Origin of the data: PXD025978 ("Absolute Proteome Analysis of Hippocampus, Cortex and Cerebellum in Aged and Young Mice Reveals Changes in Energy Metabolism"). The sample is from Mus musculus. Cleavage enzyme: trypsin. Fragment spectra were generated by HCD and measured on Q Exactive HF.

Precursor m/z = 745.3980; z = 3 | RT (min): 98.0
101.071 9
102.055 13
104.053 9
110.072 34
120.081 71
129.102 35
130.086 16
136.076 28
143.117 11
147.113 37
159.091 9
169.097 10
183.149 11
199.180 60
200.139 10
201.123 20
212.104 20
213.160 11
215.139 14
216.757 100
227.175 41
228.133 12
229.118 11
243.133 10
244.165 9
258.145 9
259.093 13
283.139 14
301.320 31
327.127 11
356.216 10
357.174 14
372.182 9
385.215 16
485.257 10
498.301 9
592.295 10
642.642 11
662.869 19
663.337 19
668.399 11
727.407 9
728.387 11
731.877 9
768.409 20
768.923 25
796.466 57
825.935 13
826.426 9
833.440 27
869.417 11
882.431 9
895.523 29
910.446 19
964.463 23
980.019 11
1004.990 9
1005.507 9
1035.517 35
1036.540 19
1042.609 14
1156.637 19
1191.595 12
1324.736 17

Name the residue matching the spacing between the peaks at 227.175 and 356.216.
Measured gap 129.041 versus residue mass 129.043: a match to glutamate (E).

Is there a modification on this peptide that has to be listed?
Negative.

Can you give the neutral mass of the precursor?
With 1.00728 as the proton mass, (m/z − 1.00728) × 3 = 2233.172 Da.

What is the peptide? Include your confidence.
{"LLEEVDPNPANFVGAGIIHTK": "99%"}

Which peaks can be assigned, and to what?
147.113 y1, 385.215 y3, 498.301 y4, 668.399 y6, 796.466 y8, 895.523 y9, 1042.609 y10, 1156.637 y11, 1324.736 y13, 662.869 y13++, 768.409 y15++, 825.935 y16++, 227.175 b2, 356.216 b3, 485.257 b4, 910.446 b8, 129.102 y1-H2O, 130.086 y1-NH3, 1035.517 b20-H2O++, 199.180 a2, 169.097 int(PA), 201.123 int(EV-CO), 212.104 int(PN), 215.139 int(LE-CO), 228.133 int(VGA), 229.118 int(EV), 243.133 int(LE), 259.093 int(EE), 283.139 int(NPA), 327.127 int(DPN), 102.055 imm. E, 110.072 imm. H, 120.081 imm. F

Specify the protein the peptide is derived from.
AP-2 complex subunit alpha-2 (Ap2a2, P17427), residues 876 to 896.

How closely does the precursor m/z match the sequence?
Error -0.9 ppm vs. calculated m/z 745.3987.

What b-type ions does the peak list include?
b2, b3, b4 and b8.